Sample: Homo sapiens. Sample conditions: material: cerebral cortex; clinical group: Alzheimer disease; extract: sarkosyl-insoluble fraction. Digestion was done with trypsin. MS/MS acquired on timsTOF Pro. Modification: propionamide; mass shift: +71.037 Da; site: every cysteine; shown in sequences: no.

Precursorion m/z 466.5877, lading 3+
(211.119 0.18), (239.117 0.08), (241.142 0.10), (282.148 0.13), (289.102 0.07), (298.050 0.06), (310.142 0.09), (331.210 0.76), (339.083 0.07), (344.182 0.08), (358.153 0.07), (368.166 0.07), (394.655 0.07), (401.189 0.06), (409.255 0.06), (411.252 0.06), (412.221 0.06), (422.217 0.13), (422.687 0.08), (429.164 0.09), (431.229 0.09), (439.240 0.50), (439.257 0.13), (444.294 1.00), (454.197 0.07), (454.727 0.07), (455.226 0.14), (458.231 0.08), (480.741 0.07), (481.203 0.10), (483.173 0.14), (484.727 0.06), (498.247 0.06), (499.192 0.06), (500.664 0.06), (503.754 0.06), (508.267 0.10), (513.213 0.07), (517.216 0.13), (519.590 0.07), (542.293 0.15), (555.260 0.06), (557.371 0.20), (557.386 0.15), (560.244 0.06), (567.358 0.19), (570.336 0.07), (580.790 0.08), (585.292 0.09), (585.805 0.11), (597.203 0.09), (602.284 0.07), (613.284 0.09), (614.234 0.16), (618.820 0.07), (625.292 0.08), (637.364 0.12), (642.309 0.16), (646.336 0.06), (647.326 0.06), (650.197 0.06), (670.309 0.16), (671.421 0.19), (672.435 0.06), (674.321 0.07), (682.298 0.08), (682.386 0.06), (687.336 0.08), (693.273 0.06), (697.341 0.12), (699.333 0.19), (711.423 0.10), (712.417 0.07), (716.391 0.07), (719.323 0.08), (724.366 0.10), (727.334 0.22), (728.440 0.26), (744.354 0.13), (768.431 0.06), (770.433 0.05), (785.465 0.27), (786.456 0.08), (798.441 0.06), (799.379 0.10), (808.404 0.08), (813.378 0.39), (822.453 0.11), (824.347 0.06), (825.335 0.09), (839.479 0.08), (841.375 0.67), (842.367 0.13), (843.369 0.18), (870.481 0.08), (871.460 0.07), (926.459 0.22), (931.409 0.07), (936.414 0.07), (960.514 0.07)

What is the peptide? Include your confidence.
ARPNCGGNLLGVR [0.99]

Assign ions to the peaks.
y3 331.210; y4 444.294; y5 557.371; y6 671.421; y7 728.440; y8 785.465; y11^2 585.805; b4 439.240; b5 613.284; b6 670.309; b7 727.334; b8 841.375; y7-NH3 711.423; y8-NH3 768.431; b2-NH3 211.119; b4-NH3 422.217; b8-NH3 824.347; a5 585.292; a7 699.333; a8 813.378; int. PNCGGN 614.234

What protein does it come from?
Aggrecan core protein (ACAN, P16112), residues 314 to 326.

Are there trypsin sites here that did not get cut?
No.